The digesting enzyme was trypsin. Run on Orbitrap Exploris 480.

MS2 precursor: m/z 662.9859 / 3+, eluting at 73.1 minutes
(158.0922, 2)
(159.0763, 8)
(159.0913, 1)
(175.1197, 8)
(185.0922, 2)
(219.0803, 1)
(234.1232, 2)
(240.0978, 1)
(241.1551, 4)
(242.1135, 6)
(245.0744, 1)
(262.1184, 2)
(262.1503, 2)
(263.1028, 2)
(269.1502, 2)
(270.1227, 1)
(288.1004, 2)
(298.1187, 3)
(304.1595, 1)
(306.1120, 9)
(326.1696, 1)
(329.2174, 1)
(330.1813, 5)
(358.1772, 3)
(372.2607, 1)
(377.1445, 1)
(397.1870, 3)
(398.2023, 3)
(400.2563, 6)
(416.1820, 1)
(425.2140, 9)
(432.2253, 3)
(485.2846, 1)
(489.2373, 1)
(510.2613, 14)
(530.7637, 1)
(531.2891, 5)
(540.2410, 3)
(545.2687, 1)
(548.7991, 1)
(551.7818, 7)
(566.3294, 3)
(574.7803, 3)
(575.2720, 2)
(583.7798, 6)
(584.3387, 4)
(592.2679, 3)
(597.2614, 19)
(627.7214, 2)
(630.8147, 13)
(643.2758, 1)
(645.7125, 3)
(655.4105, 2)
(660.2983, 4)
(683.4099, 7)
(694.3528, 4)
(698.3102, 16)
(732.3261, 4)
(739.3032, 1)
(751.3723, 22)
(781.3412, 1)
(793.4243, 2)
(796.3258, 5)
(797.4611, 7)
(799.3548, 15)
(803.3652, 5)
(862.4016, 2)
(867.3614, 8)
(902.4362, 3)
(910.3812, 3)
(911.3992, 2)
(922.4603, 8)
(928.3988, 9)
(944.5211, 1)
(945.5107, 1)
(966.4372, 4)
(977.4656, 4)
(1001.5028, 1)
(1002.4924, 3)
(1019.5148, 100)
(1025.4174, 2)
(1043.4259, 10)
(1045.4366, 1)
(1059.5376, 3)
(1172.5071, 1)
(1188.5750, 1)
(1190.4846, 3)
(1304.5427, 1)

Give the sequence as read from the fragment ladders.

Taking the precursor at m/z 662.9859 with its charge of 3+, we get a neutral mass of 1985.936 Da.

y fragments, read from the C-terminus, starting with one water and one proton (19.018):
y1 175.1197: +156.1019 = R
y2 262.1503: +87.0306 = S
y3 425.2140: +163.0637 = Y
y4 540.2410: +115.0270 = D
y5 597.2614: +57.0204 = G
y6 698.3102: +101.0488 = T
y7 799.3548: +101.0446 = T
y8 928.3988: +129.0440 = E
y9 1043.4259: +115.0271 = D
y10 1190.4846: +147.0587 = F
y11 1304.5427: +114.0581 = N
Remaining mass between the last y ion and MH+: 682.40 = a gap that this step does not resolve

b ions in order from the N-terminus, measured from a proton (1.007):
b 329.2174: +328.2101 = a gap that this step does not resolve
b 400.2563: +71.0389 = A
b 584.3387: +184.0824 = maybe P + S; order not shown
b 683.4099: +99.0712 = V
b 797.4611: +114.0512 = N
b 944.5211: +147.0600 = F
b 1059.5376: +115.0165 = D
b 1188.5750: +129.0374 = E

These singly charged ions give only part of the sequence: {328.2101}A{184.0824}VNFDETTGDYSR.

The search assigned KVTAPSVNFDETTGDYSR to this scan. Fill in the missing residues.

328.2101: KVT, 328.211 by calculation
184.0824: PS, 184.085 by calculation
Total: 1985.933 Da calculated, 1985.936 Da from the precursor.

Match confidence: near certain, 99%
Ions assigned:
175.12 → y1
262.15 → y2
425.21 → y3
540.24 → y4
597.26 → y5
698.31 → y6
799.35 → y7
928.40 → y8
1043.43 → y9
1190.48 → y10
1304.54 → y11
329.22 → b3
400.26 → b4
584.34 → b6
683.41 → b7
797.46 → b8
944.52 → b9
1059.54 → b10
1188.58 → b11
158.09 → y1-NH3
781.34 → y7-H2O
910.38 → y8-H2O
1025.42 → y9-H2O
566.33 → b6-H2O
372.26 → a4
655.41 → a7
377.14 → int NFD
398.20 → int PSVN
545.27 → int PSVNF
660.30 → int PSVNFD